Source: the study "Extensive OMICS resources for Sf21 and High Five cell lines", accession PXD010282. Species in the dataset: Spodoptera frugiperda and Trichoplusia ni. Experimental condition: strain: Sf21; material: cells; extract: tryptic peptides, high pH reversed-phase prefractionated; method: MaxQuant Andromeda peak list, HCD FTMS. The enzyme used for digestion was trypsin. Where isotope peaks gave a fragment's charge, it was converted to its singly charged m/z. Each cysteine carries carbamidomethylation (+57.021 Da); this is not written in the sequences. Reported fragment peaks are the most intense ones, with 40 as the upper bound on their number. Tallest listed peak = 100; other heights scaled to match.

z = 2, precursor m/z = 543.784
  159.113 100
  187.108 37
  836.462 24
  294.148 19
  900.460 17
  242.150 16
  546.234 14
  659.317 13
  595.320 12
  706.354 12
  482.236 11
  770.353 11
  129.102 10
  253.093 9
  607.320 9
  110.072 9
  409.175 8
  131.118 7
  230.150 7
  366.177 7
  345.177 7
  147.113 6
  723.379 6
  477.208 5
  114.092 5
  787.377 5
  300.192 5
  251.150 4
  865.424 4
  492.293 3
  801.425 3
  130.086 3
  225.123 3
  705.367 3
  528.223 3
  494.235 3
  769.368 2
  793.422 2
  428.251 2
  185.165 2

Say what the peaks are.
y1 = 147.11, y2 = 294.15, y3 = 409.18, y4 = 546.23, y5 = 659.32, y6 = 787.38, y7 = 900.46, b2 = 187.11, b3 = 300.19, b4 = 428.25, b7 = 793.42, y1-H2O = 129.10, y1-NH3 = 130.09, y2-CH4SO = 230.15, y3-CH4SO = 345.18, y4-CH4SO = 482.24, y4-H2O = 528.22, y5-CH4SO = 595.32, y6-CH4SO = 723.38, y6-H2O = 769.37, y6-NH3 = 770.35, y7-CH4SO = 836.46, a2 = 159.11, internal LQ = 242.15, internal LH = 251.15, internal HD = 253.09, internal LHD = 366.18, internal LQLH = 492.29, internal QLHD = 494.24, immonium H = 110.07

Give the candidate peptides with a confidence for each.
SVLQLHDM(ox)K (99%)

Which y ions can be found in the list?
y1, y2, y3, y4, y5, y6 and y7.

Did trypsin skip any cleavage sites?
No site was missed.

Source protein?
Prolyl endopeptidase (LOC118272280, A0A9R0EM49, Spodoptera frugiperda), residues 417 to 425; the same sequence is also encoded elsewhere (other genes: 1).